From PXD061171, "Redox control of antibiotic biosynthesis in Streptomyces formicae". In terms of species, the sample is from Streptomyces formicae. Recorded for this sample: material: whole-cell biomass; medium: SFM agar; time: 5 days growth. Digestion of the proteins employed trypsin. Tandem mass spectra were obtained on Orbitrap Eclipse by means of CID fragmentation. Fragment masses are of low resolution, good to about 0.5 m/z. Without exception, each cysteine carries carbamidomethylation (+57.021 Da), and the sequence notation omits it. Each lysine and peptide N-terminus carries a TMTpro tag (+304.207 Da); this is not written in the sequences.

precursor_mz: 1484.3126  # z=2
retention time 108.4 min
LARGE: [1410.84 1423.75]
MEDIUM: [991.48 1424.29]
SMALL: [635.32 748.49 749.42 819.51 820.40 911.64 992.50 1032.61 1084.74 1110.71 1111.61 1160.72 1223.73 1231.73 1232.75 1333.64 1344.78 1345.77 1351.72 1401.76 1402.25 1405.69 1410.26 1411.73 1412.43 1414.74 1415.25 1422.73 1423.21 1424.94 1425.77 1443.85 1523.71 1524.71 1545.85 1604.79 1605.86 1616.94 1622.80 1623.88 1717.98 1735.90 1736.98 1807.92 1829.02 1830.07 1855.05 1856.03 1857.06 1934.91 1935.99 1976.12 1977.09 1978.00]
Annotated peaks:
b3+	635.32
b5+	819.51
b5+ iso1	820.40
b7+	991.48
b7+ iso1	992.50
y9+	1232.75
y10+	1345.77
b12+	1422.73
b13+	1523.71
b13+ iso1	1524.71
b14-H2O+	1604.79
b14-NH3+	1605.86
b14+	1622.80
b14+ iso1	1623.88
b15+	1735.90
b15+ iso1	1736.98
y17+	1977.09
Plausible peptides: {"TNDIAGDGTTTATVLAQALVKEGL": 0.90}
Modifications: only the fixed ones
Calculated mass: 2966.6421 Da
Precursor mass error: -10.6 ppm
Explained intensity: 16%
Bonds covered: 7 of 23
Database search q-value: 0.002
From protein: Chaperonin GroEL (groEL, A0A291QDT9)
Species: Streptomyces formicae
Peptide ends: one end was not made by the enzyme
Order not fixed by the main ion series: T1-D3, I4-A5, G6-D7, G8-A12, A16-L24